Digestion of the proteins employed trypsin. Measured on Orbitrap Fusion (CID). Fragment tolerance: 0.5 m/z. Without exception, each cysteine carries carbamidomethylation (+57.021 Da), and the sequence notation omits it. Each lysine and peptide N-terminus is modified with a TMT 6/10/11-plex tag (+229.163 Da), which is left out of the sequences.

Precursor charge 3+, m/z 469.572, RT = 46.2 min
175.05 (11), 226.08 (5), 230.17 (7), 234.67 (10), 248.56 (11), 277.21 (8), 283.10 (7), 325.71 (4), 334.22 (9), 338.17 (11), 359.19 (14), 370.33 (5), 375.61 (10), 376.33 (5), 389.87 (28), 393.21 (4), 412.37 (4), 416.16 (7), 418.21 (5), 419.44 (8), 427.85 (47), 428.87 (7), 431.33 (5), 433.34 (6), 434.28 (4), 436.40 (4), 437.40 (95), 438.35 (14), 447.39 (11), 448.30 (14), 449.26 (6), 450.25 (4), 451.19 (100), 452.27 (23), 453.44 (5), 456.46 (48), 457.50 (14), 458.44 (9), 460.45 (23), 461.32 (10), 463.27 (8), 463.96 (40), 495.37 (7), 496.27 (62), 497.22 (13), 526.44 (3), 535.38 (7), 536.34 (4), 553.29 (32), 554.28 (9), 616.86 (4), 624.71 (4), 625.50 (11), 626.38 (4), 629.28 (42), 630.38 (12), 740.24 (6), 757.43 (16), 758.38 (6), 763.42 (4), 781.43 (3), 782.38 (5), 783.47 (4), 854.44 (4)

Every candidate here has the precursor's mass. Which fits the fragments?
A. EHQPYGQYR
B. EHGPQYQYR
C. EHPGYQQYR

B = EHGPQYQYR. The matched b and y ions number 10 for A, 16 for B and 10 for C.

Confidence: 99%
Annotated peaks:
- y1 +R, 175.05
- y2 +Y, 338.17
- y4 +YQ, 629.28
- y5 +Q, 757.43
- y6 +P, 854.44
- y6²⁺, 427.85
- y7²⁺ +G, 456.46
- b1 +E, 359.19
- b2 +H, 496.27
- b2²⁺, 248.56
- b3 +G, 553.29
- b4²⁺ +P, 325.71
- b5²⁺ +Q, 389.87
- b8²⁺ +YQY, 616.86
- b2 iso1, 497.22
- b3 iso1, 554.28
- y4 iso1, 630.38
- y5 iso1, 758.38